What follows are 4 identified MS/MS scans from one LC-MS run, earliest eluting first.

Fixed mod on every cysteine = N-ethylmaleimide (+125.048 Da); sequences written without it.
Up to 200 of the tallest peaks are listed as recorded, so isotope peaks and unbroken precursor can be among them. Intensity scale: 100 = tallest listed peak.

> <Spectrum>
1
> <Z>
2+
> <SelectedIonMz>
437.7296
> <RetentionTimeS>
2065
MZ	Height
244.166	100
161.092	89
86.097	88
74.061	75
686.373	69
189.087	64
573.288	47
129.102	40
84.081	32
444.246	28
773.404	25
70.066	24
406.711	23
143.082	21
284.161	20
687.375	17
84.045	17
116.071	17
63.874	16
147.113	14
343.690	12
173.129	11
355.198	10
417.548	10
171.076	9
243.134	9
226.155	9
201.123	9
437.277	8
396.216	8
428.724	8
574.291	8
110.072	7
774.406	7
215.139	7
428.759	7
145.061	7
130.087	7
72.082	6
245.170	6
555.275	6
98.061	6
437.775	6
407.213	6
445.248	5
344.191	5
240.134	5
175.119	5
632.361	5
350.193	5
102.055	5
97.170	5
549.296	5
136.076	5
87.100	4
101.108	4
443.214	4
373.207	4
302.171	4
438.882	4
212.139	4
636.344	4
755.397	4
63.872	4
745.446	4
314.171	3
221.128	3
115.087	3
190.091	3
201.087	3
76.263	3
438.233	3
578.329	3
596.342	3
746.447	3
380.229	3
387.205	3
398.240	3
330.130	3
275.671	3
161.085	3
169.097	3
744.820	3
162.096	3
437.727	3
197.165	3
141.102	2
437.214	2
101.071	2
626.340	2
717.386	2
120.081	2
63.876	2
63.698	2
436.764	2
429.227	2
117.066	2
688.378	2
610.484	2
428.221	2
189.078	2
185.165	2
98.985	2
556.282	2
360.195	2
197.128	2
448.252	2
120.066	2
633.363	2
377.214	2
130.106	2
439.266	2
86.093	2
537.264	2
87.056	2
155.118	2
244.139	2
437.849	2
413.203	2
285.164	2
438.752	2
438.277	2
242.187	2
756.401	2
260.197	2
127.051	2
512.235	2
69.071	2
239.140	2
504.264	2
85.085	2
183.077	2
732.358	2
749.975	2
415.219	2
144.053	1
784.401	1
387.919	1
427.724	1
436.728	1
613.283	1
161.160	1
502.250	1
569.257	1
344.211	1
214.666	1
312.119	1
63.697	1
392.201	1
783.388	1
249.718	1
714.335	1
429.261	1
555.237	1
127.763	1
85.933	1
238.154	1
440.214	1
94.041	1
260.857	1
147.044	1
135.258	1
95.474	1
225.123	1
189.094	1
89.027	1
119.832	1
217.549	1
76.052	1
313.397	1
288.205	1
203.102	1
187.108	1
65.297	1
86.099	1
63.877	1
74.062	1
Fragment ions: 147.11 [y1 +K] | 244.17 [y2 +P] | 373.21 [y3 +E] | 444.25 [y4 +A] | 573.29 [y5 +E] | 686.37 [y6 +L] | 343.69 [y6^2+] | 773.40 [y7 +S] | 387.21 [y7^2+] | 189.09 [b2 +TS] | 302.17 [b3 +L] | 502.25 [b5 +EA] | 129.10 [y1-H2O] | 130.09 [y1-NH3] | 226.16 [y2-H2O] | 355.20 [y3-H2O] | 555.28 [y5-H2O] | 755.40 [y7-H2O] | 171.08 [b2-H2O] | 284.16 [b3-H2O] | 413.20 [b4-H2O] | 613.28 [b6-H2O] | 74.06 [a1] | 161.09 [a2] | 428.72 [parent-H2O^2+] | 437.73 [parent^2+] | 173.13 [SL-CO internal] | 183.08 [EA-H2O internal] | 201.09 [EA internal] | 201.12 [SL internal] | 215.14 [LE-CO internal] | 225.12 [LE-H2O internal] | 243.13 [LE internal] | 312.12 [EAE-H2O internal] | 314.17 [LEA internal] | 330.13 [EAE internal] | 443.21 [LEAE internal] | 70.07 [imm P] | 84.05 [imm E-H2O] | 84.08 [imm K-NH3] | 86.10 [imm L/I] | 101.11 [imm K] | 102.06 [imm E] | 85.09 [imm K-NH3 iso1] | 87.10 [imm L/I iso1] | 130.11 [y1-H2O iso1] | 162.10 [a2 iso1] | 190.09 [b2 iso1] | 244.14 [LE internal iso1] | 245.17 [y2 iso1] | 285.16 [b3-H2O iso1] | 344.19 [y6^2+ iso1] | 429.23 [parent-H2O^2+ iso1] | 445.25 [y4 iso1] | 556.28 [y5-H2O iso1] | 574.29 [y5 iso1] | 687.38 [y6 iso1] | 688.38 [y6 iso2] | 756.40 [y7-H2O iso1] | 774.41 [y7 iso1]
Candidate: TSLEAEPK (99%)

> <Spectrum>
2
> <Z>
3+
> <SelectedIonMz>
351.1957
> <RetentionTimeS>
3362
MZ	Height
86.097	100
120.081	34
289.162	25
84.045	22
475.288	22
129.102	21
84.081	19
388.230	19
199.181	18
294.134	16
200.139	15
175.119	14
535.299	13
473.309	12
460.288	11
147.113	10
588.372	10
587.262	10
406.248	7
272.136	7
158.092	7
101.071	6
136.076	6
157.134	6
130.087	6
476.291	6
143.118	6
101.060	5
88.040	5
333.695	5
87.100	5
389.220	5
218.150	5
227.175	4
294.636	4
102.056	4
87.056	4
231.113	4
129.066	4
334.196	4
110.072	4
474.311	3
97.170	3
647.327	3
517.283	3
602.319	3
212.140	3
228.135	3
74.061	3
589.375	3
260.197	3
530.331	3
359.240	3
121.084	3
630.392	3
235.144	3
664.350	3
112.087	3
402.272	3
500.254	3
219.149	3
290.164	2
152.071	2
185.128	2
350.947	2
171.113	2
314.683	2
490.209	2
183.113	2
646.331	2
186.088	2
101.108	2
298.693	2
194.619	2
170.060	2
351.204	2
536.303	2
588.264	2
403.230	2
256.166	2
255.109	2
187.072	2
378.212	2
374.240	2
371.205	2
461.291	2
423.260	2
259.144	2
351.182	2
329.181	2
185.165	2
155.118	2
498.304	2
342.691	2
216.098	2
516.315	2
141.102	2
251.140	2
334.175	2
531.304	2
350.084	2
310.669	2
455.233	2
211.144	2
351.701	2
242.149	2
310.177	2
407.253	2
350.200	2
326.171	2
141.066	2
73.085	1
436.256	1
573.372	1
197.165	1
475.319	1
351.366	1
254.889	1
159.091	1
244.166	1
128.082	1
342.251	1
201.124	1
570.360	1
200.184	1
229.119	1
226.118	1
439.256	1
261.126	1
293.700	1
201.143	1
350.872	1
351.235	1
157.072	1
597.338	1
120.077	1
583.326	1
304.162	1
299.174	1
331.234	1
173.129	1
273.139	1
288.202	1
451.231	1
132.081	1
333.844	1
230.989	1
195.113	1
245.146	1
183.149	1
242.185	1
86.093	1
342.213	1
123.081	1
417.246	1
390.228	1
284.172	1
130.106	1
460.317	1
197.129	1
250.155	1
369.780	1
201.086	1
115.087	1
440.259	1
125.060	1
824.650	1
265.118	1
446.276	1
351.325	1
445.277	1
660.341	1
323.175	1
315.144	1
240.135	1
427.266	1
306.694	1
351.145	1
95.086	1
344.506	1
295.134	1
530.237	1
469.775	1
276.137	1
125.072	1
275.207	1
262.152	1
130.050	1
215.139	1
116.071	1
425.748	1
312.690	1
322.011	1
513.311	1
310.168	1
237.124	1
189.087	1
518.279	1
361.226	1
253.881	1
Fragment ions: 175.12 [y1 +R] | 289.16 [y2 +N] | 388.23 [y3 +V] | 194.62 [y3^2+] | 535.30 [y4 +F] | 276.14 [b2 +KM[Oxidation]] | 389.22 [b3 +L] | 195.11 [b3^2+] | 517.28 [b4 +Q] | 259.14 [b4^2+] | 664.35 [b5 +F] | 158.09 [y1-NH3] | 272.14 [y2-NH3] | 212.14 [b2-CH4SO] | 500.25 [b4-NH3] | 647.33 [b5-NH3] | 101.11 [a1] | 361.23 [a3] | 84.05 [imm Q-NH3] | 84.08 [imm K-NH3] | 86.10 [imm L/I] | 87.06 [imm N] | 101.07 [imm Q] | 112.09 [imm R-NH3] | 120.08 [imm F] | 87.10 [imm L/I iso1] | 121.08 [imm F iso1] | 273.14 [y2-NH3 iso1] | 290.16 [y2 iso1] | 536.30 [y4 iso1]
Candidate: KM[Oxidation]LQFVNR (99%)

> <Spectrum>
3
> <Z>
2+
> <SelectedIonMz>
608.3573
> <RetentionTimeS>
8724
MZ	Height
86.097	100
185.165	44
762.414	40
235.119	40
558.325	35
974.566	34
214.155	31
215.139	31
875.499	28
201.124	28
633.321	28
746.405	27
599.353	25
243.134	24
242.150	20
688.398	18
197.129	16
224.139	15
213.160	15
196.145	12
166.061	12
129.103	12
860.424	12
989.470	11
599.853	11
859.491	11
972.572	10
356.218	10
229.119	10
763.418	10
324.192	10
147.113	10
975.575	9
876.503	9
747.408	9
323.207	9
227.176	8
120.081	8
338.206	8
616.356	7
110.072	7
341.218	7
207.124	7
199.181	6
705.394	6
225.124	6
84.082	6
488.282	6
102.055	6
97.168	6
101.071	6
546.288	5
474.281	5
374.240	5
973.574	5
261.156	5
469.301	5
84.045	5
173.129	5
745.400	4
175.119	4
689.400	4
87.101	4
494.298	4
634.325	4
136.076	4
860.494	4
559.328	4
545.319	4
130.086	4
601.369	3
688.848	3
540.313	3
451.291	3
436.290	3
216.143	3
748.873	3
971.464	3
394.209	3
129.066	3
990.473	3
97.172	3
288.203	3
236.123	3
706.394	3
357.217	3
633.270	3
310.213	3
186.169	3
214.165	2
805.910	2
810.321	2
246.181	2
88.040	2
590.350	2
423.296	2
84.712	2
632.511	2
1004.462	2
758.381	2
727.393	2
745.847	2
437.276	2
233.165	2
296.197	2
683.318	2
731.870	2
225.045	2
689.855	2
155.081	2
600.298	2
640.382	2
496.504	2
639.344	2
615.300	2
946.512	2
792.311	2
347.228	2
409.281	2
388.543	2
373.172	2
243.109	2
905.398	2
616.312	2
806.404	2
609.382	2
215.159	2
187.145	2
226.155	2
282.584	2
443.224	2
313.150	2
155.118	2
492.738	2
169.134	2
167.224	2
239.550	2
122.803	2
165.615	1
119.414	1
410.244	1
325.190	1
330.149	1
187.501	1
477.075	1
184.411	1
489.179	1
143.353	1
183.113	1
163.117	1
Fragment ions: 147.11 [y1 +K] | 246.18 [y2 +V] | 347.23 [y3 +T] | 558.33 [y6 +PGG] | 705.39 [y7 +F] | 762.41 [y8 +G] | 875.50 [y9 +L] | 974.57 [y10 +V] | 242.15 [b2 +QI] | 341.22 [b3 +V] | 129.10 [y1-H2O] | 130.09 [y1-NH3] | 540.31 [y6-H2O] | 224.14 [b2-H2O] | 225.12 [b2-NH3] | 323.21 [b3-H2O] | 324.19 [b3-NH3] | 436.29 [b4-H2O] | 437.28 [b4-NH3] | 494.30 [b5-NH3] | 640.38 [b6-H2O] | 101.07 [a1] | 214.16 [a2] | 599.35 [parent-H2O^2+] | 155.08 [PG internal] | 173.13 [TV-CO internal] | 183.11 [TV-H2O internal] | 185.17 [IV-CO internal] | 201.12 [TV internal] | 213.16 [IV internal] | 313.15 [PGGT internal] | 84.05 [imm Q-NH3] | 84.08 [imm K-NH3] | 86.10 [imm L/I] | 120.08 [imm F] | 87.10 [imm L/I iso1] | 186.17 [IV-CO internal iso1] | 214.17 [IV internal iso1] | 215.16 [a2 iso1] | 559.33 [y6 iso1] | 599.85 [parent-H2O^2+ iso1] | 706.39 [y7 iso1] | 763.42 [y8 iso1] | 876.50 [y9 iso1] | 975.58 [y10 iso1]
Candidate: QIVLGFPGGTVK (99%)
Probable second peptide in the scan: DLEDEAAWIR/2 at m/z 609.29, with 175.12 [y1] | 229.12 [b2] | 288.20 [y2] | 474.28 [y3] | 545.32 [y4] | 616.36 [y5] | 745.40 [y6] | 860.42 [y7] | 989.47 [y8]

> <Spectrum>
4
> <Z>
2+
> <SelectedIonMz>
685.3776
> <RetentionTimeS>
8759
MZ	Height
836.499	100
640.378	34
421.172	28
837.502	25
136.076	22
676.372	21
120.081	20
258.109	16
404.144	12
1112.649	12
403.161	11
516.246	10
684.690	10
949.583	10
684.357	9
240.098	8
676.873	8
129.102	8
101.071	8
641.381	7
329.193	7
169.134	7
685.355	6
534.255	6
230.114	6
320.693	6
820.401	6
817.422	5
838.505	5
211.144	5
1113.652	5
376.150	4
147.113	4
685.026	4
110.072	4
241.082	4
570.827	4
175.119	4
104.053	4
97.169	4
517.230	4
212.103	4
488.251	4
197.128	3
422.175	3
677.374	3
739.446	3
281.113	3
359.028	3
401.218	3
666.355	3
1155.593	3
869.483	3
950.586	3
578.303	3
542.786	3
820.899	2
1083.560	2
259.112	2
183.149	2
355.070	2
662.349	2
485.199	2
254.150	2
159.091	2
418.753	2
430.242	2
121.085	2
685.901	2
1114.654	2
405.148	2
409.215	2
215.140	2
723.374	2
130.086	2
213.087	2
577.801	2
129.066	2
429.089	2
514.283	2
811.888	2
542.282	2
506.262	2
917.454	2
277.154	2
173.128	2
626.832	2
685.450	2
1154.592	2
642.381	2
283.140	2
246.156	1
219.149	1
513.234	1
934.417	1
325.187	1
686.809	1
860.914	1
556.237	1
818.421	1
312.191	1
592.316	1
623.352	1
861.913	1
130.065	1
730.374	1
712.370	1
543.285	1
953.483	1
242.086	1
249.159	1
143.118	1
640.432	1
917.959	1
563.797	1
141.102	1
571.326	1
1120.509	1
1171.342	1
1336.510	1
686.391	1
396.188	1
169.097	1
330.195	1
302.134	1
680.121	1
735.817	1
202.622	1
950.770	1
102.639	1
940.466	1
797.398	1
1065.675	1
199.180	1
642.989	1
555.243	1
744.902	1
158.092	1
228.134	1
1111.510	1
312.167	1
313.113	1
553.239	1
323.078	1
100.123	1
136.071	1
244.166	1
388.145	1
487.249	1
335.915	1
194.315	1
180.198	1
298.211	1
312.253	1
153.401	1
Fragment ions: 175.12 [y1 +R] | 329.19 [y3 +PG] | 430.24 [y4 +T] | 640.38 [y6 +PL] | 320.69 [y6^2+] | 739.45 [y7 +V] | 836.50 [y8 +P] | 418.75 [y8^2+] | 949.58 [y9 +L] | 1112.65 [y10 +Y] | 258.11 [b2 +QE] | 421.17 [b3 +Y] | 534.26 [b4 +L] | 730.37 [b6 +PV] | 158.09 [y1-NH3] | 312.17 [y3-NH3] | 623.35 [y6-NH3] | 240.10 [b2-H2O] | 241.08 [b2-NH3] | 403.16 [b3-H2O] | 404.14 [b3-NH3] | 516.25 [b4-H2O] | 517.23 [b4-NH3] | 712.37 [b6-H2O] | 101.07 [a1] | 230.11 [a2] | 506.26 [a4] | 676.37 [parent-H2O^2+] | 169.13 [PV-CO internal] | 183.15 [LP-CO internal] | 197.13 [PV internal] | 211.14 [LP internal] | 215.14 [LT internal] | 249.16 [YL-CO internal] | 277.15 [YL internal] | 312.19 [PLT internal] | 136.08 [imm Y] | 242.09 [b2-NH3 iso1] | 259.11 [b2 iso1] | 330.20 [y3 iso1] | 405.15 [b3-NH3 iso1] | 422.18 [b3 iso1] | 641.38 [y6 iso1] | 642.38 [y6 iso2] | 676.87 [parent-H2O^2+ iso1] | 677.37 [parent-H2O^2+ iso2] | 837.50 [y8 iso1] | 838.51 [y8 iso2] | 950.59 [y9 iso1] | 1113.65 [y10 iso1] | 1114.65 [y10 iso2]
Candidate: QEYLPVPLTPGR (99%)

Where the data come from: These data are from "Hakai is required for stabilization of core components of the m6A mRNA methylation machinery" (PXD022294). The material is from Drosophila melanogaster. The sample: strain: S2R+; material: cells; genotype: control knockdown (lacZ dsRNA). Proteins were digested with trypsin. The mass spectrometer used was Q Exactive Plus, with HCD as the fragmentation method.